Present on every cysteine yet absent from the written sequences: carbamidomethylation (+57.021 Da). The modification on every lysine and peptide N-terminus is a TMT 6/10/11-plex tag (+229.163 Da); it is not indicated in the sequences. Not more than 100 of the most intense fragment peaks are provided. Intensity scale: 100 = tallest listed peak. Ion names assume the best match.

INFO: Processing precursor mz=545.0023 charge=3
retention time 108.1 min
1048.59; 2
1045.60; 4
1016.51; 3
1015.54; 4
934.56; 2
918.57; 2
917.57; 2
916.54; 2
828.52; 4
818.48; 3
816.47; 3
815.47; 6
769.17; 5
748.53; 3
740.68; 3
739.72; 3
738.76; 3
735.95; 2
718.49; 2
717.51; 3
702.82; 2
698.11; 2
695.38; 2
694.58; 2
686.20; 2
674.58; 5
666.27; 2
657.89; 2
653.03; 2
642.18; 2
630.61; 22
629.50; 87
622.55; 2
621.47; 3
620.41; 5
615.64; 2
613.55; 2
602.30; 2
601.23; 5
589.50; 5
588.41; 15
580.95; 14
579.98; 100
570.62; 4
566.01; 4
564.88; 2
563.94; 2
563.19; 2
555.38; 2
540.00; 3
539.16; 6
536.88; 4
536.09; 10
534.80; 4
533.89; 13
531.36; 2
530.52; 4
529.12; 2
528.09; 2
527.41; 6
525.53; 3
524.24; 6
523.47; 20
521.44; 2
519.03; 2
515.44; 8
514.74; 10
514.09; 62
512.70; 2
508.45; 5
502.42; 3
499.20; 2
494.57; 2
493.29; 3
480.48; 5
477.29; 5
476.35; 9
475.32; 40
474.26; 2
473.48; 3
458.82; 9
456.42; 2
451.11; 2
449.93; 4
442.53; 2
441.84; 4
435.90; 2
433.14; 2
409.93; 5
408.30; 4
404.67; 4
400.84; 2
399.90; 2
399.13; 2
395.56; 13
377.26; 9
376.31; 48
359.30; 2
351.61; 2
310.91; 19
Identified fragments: {"376.31": "y1 +K", "475.32": "y2 +V", "588.41": "y3 +L", "748.53": "y4 +C", "828.52": "b5", "1045.60": "b7 +GC", "523.47": "b7(2+)", "579.98": "b8(2+) +L", "514.09": "b7-18(2+)", "476.35": "y2+i", "589.50": "y3+i"}
Proposed sequence: FPLIQGCLVK
Probability correct: 0.99
Modified residues: only the fixed ones; Chemical formula: C71[13C]8H131N15[15N]2O17S; Error: +0.7 ppm; Explained intensity: 41%; Protein match: Isoform 4 of Serine protease HTRA2, mitochondrial (HTRA2, O43464-4); Protein positions: 334-343; Species: Homo sapiens

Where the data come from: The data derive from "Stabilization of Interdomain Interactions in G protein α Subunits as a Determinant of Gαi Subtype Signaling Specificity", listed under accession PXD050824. The sample analysed here came from Homo sapiens. The peptides result from digestion with trypsin. Which instrument and fragmentation? Orbitrap Fusion and CID. Fragments were measured at unit resolution, so match them within 0.5 m/z.